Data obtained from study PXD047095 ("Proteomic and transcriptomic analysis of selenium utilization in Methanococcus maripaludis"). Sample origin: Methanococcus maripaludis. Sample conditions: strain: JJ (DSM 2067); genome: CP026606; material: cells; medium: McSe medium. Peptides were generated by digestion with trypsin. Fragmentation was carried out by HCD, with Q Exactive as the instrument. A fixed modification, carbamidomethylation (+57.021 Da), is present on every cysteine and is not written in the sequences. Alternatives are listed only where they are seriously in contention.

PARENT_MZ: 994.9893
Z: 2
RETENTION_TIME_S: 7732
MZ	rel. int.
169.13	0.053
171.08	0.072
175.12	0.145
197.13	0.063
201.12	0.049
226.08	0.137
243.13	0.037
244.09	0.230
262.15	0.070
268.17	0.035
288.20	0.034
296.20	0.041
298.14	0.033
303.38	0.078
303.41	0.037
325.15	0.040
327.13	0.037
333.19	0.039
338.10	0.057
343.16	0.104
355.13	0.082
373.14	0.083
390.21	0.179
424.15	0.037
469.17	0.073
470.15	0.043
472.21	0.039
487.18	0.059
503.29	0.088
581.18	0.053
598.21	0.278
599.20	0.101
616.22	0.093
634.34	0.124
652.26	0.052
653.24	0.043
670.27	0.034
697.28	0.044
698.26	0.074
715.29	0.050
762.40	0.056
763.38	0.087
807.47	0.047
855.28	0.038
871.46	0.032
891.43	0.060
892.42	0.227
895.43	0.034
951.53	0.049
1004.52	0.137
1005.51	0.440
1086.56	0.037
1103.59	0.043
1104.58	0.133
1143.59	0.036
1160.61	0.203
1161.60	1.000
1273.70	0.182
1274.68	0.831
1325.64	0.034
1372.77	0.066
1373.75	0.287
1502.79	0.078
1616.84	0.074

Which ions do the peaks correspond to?
- y1 +R, 175.12
- y2 +S, 262.15
- y3 +A, 333.19
- y4 +G, 390.21
- y5 +L, 503.29
- y6 +M, 634.34
- y7 +Q(+0.98), 763.38
- y8 +E, 892.42
- y9 +I, 1005.51
- y10 +V, 1104.58
- y11 +G, 1161.60
- y12 +L, 1274.68
- y13 +V, 1373.75
- y14 +E, 1502.79
- y15 +N, 1616.84
- b2 +EN, 244.09
- b3 +E, 373.14
- b4 +N, 487.18
- b5 +E, 616.22
- b6 +V, 715.29
- y10-H2O, 1086.56
- y11-H2O, 1143.59
- b2-H2O, 226.08
- b3-H2O, 355.13
- b4-H2O, 469.17
- b4-NH3, 470.15
- b5-H2O, 598.21
- b5-NH3, 599.20
- b6-H2O, 697.28
- b6-NH3, 698.26
- internal IE, 243.13
- internal NEV-H2O, 325.15
- internal NEV, 343.16
- internal ENEV, 472.21

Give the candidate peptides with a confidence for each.
ENENEVLGVIEQ(+0.98)MLGASR
Conf.: fairly confident

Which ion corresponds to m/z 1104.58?
The annotation at m/z 1104.58 is y10, which stands for the last 10 residues (VIEQMLGASR), charge 1+.

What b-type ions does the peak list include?
b2, b3, b4, b5 and b6.

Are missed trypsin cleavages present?
Zero missed sites.

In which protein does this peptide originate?
Translation initiation factor 1A (eif1a, Q6LZM1), residues 19 to 36.